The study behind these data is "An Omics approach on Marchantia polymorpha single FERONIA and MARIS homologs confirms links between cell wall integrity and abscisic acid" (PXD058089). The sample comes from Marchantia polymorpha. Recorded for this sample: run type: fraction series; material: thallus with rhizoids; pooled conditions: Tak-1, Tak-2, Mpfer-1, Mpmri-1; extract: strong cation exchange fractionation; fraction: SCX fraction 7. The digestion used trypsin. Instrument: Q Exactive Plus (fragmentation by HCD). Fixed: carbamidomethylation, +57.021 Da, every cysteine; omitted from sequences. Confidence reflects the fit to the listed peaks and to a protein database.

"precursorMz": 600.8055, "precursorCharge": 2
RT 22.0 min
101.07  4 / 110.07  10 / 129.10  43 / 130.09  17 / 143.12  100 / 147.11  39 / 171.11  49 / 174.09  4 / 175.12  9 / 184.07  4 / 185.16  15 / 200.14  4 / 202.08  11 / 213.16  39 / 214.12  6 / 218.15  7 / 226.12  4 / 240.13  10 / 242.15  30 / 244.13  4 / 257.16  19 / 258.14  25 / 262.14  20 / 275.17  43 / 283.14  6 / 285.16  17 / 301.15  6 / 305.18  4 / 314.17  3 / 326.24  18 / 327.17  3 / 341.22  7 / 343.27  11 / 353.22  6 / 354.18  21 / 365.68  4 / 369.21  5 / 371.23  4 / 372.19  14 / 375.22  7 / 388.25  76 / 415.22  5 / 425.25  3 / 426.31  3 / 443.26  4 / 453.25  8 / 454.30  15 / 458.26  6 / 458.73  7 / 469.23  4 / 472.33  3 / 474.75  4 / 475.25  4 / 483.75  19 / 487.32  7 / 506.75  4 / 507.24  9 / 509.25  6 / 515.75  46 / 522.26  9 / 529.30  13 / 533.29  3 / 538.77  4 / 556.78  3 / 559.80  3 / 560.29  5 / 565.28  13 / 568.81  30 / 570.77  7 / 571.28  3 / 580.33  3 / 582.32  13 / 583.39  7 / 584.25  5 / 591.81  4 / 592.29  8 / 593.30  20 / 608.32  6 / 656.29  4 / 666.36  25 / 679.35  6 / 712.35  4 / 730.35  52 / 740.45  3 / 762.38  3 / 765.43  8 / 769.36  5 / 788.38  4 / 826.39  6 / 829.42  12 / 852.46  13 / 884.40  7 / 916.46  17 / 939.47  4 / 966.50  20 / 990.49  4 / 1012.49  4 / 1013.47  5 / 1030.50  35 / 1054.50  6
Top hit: AVNSVHAM[+15.9949]IDK
Estimated confidence: very high, 99%
Other possibilities: none
Formula: C50H85N15O17S
Cleavages seen: 10 of 10
Protein match: Phospholipase/carboxylesterase/thioesterase domain-containing protein (AXG93_2507s1160, A0A176W5J8)
Residues: 80-90
Annotation: [(143.12, "a2"), (730.35, "y6"), (171.11, "b2"), (515.75, "y9++"), (129.10, "y1-H2O"), (147.11, "y1"), (1030.50, "y9"), (568.81, "parent-CH4SO++"), (666.36, "y6-CH4SO"), (354.18, "b4-H2O"), (966.50, "y9-CH4SO"), (593.30, "y5"), (262.14, "y2"), (483.75, "y9-CH4SO++"), (257.16, "a3"), (916.46, "y8"), (130.09, "y1-NH3"), (285.16, "b3"), (372.19, "b4"), (529.30, "y5-CH4SO"), (565.28, "y10++"), (852.46, "y8-CH4SO"), (829.42, "y7"), (202.08, "internal-NS"), (110.07, "imm H"), (522.26, "y4"), (507.24, "y9-NH3++"), (765.43, "y7-CH4SO"), (592.29, "parent-NH3++"), (453.25, "b5-H2O"), (458.73, "y8++"), (375.22, "y3"), (214.12, "internal-VN"), (826.39, "b8"), (1054.50, "b10"), (679.35, "b7"), (301.15, "internal-VNS"), (283.14, "internal-VNS-H2O"), (608.32, "b6"), (458.26, "y4-CH4SO"), (1013.47, "y9-NH3"), (415.22, "y7++"), (469.23, "internal-HAM[+15.9949]I"), (1012.49, "y9-H2O"), (174.09, "internal-NS-CO"), (990.49, "b10-CH4SO"), (184.07, "internal-NS-H2O"), (506.75, "y9-H2O++"), (712.35, "y6-H2O"), (939.47, "b9"), (365.68, "y6++"), (244.13, "y2-H2O"), (762.38, "b8-CH4SO")]